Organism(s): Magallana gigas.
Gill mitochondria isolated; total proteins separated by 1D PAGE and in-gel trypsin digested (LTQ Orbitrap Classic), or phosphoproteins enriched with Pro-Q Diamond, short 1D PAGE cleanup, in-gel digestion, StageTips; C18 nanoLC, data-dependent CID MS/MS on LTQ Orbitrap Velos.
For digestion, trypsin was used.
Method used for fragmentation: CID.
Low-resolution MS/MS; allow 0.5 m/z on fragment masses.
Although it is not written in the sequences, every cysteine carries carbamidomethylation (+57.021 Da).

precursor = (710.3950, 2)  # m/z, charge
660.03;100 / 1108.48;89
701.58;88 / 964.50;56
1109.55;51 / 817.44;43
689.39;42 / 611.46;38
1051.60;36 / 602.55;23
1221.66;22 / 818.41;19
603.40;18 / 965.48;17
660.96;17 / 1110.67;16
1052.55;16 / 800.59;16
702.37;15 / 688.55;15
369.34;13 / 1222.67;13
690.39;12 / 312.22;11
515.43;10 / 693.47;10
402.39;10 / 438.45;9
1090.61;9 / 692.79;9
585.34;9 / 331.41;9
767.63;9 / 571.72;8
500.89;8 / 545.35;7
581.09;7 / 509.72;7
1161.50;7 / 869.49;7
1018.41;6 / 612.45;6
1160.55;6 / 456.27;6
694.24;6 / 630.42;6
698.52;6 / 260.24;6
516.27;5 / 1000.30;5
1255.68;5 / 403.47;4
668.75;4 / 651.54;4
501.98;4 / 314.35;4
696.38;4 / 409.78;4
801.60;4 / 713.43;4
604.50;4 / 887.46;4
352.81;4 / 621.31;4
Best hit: TPIGSFQSSLAALK
Assignment confidence: firm
Modifications: none; Monoisotopic mass: 1418.7769 Da; Precursor mass error: -1.0 ppm; Bonds covered: 11 of 13; Observed mass: 1418.775 Da; Residues the ladder does not order: L13-K14
Identified fragments: y13++ = 660.03; y11 = 1108.48; precursor-H2O++ = 701.58; y9 = 964.50; y11 isotope = 1109.55; y8 = 817.44; y7 = 689.39; y12++ = 611.46; y10 = 1051.60; y6 or y12-H2O++ = 602.55; y12 = 1221.66; y9 isotope = 965.48; y10 isotope = 1052.55; b8-H2O or y8-NH3 = 800.59; b4 = 369.34; y12 isotope = 1222.67; y7 isotope = 690.39; b3 = 312.22; y5 = 515.43; y4 = 402.39; y11-H2O = 1090.61; b6-H2O or y6-NH3 = 585.34; y3 = 331.41; b10 = 1018.41; b12 = 1160.55; b5 = 456.27; y2 = 260.24; b13-H2O = 1255.68; y3-NH3 = 314.35; b7-H2O = 713.43; b9-H2O = 887.46